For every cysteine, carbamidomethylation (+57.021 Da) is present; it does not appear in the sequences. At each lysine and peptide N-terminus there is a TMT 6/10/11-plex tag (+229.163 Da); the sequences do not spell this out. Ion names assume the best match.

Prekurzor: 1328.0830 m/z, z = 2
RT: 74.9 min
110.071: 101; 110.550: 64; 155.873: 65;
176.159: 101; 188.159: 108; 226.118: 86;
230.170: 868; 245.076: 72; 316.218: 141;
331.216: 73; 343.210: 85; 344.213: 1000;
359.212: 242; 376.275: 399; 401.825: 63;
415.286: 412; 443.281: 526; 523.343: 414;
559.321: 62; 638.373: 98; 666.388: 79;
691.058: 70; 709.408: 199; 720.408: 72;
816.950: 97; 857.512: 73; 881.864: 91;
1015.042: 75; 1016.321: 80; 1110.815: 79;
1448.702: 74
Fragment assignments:
PQ internal: 226.118
whole tag: 230.170
ED internal: 245.076
a1: 316.218
b1: 344.213
y1: 376.275
a2: 415.286
b2: 443.281
y2: 523.343
y3: 638.373
y4: 709.408
Rank 1: NVPQEES(+79.97)LEDS(+79.97)DVDADFK, very likely
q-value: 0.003
Residues the ladder does not order: P3-D14

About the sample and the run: Sample origin: Homo sapiens. The digest was prepared with trypsin. Data were collected on Q Exactive.